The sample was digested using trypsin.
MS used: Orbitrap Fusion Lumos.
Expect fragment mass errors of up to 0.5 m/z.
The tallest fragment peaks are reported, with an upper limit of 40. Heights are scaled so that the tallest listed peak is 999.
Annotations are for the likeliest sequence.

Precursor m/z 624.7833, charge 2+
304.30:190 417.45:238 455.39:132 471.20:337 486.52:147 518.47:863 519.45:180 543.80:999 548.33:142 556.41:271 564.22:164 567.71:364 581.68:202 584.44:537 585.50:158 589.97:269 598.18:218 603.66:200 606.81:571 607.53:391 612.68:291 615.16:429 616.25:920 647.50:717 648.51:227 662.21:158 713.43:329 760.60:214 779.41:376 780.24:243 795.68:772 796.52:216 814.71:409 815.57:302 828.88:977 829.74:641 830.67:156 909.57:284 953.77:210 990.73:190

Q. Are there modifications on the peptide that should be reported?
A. No modification to report.

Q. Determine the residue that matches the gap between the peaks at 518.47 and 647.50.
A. Gap of 129.03 observed, consistent with residue mass 129.04 for glutamate (E).

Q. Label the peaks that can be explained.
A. y2 (304.30), y3 (417.45), y4 (518.47), y5 (647.50), y6 (760.60), y8 (990.73), b4-H2O (471.20), b5-H2O (584.44), b6-H2O (713.43), parent-H2O++ (616.25), y4 isotope (519.45), b5-H2O isotope (585.50), y5 isotope (648.51)

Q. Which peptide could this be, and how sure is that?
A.
- EEDDLETLER (99%)

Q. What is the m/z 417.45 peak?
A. The ion y3 accounts for m/z 417.45: the last 3 residues (LER), charge 1+.

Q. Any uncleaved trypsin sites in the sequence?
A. It has none.

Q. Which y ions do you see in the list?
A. y2, y3, y4, y5, y6 and y8.